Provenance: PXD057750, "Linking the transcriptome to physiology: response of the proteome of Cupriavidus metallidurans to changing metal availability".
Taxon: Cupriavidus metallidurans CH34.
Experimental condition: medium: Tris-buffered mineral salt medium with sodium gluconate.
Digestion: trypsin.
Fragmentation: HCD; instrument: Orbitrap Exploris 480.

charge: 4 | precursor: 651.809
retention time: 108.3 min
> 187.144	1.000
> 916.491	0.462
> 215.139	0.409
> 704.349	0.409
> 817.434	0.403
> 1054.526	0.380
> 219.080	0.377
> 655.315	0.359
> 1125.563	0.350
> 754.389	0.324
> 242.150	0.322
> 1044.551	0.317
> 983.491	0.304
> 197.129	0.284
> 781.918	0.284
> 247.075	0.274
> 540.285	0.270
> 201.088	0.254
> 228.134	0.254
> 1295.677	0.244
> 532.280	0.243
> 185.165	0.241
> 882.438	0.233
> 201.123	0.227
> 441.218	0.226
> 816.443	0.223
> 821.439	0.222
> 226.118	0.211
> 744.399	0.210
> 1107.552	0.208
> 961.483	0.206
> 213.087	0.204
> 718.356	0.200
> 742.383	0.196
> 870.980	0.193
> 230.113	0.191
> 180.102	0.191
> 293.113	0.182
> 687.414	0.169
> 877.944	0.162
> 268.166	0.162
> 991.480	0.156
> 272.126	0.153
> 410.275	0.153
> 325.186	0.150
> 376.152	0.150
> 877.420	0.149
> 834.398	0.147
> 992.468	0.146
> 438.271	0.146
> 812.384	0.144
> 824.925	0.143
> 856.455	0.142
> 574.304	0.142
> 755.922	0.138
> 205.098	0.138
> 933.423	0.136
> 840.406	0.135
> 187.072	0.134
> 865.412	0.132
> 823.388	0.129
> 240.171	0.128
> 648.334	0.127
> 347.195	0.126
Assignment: DMAETMYEAPGIGLAATQVDVHER
Confidence: very strong, 99%
PTMs: none
Molecular formula: C110H174N30O39S2
Monoisotopic mass: 2603.1996 Da
Intensity explained: 39%
Backbone bonds with an ion: 12 of 23
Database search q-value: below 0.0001
Organism: Cupriavidus metallidurans
Order taken from the database: D1-M2, A3-E8, P10-I12, G13-L14, H22-R24
Matched peaks: 219.08: a2, 226.12: int APG, 228.13: int GIG, 242.15: int GLA, 247.08: b2, 268.17: int PGI, 325.19: int PGIG, 438.27: int PGIGL, 441.22: y3, 540.29: y4, 648.33: y12 2+, 655.32: y5, 754.39: y6, 781.92: y15 2+, 817.43: y16 2+, 865.41: y7-NH3, 882.44: y7, 983.49: y8, 1054.53: y9, 1107.55: y10-H2O, 1125.56: y10, 1295.68: y12